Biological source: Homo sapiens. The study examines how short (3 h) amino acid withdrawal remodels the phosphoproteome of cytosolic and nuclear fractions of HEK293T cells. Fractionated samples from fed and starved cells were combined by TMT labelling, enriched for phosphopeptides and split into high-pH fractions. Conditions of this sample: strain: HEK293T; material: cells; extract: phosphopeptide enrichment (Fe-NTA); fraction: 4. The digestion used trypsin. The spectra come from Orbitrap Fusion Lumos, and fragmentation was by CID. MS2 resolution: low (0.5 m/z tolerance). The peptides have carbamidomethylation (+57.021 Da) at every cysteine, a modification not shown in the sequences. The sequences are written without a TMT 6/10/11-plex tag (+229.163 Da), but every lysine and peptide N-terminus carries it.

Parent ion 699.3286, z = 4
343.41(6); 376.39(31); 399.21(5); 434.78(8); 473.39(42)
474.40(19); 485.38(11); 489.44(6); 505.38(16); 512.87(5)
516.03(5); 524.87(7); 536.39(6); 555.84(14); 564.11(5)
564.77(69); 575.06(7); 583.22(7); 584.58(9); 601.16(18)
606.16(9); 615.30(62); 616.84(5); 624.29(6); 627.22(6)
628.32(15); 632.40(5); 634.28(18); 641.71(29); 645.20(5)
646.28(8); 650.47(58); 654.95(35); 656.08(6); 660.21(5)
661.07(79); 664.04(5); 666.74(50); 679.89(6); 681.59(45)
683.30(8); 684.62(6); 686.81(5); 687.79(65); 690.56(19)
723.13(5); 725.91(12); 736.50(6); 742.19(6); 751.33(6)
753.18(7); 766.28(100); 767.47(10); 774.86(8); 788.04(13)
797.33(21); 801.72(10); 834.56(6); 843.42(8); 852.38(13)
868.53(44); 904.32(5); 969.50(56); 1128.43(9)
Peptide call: IMPPVQENDNGNETES[+79.9663]EQPK
Probability correct: 65%
Close rivals: IMPPVQENDNGNET[+79.9663]ESEQPK (prob. 25%)
From protein: Adenomatous polyposis coli protein (APC, P25054) | Location: 1524-1543 | Protein's organism: Homo sapiens | Observed mass: 2793.285 Da
Peak labels, assuming the first: b1 343.41, y1 376.39, y2 473.39, b4-H2O 650.47, b10²⁺ 684.62, b13²⁺ 834.56